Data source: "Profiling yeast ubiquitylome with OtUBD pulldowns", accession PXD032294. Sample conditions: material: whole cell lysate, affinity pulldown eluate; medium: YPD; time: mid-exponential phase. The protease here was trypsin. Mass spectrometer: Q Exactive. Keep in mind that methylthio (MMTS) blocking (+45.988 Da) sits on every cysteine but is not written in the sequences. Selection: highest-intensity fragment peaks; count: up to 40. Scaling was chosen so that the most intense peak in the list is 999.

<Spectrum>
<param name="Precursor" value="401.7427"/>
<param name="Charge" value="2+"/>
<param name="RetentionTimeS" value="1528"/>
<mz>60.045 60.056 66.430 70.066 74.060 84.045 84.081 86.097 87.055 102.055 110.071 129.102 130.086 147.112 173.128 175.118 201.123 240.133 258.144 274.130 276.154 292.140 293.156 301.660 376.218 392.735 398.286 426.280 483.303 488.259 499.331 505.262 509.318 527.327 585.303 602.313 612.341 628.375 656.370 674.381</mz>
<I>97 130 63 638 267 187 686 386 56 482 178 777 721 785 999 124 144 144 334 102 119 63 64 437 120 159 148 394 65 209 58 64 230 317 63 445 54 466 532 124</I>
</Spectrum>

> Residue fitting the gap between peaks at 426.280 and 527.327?
The match is threonine (T): gap 101.047, residue mass 101.048.

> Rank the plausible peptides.
RGVLTEK, 0.90

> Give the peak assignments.
ion	m/z
T immonium	74.06
E-H2O immonium	84.05
K-NH3 immonium	84.08
L/I immonium	86.10
E immonium	102.06
y1-H2O	129.10
y1-NH3	130.09
y1	147.11
y2-H2O	258.14
y2	276.15
precursor-H2O++	392.74
a4	398.29
b4	426.28
a5	499.33
b5-H2O	509.32
b5	527.33
a6	628.38
b6	656.37

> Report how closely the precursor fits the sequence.
The computed m/z is 401.7427; the error is therefore 0.0 ppm.

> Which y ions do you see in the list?
y1 and y2.

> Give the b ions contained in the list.
b4, b5 and b6.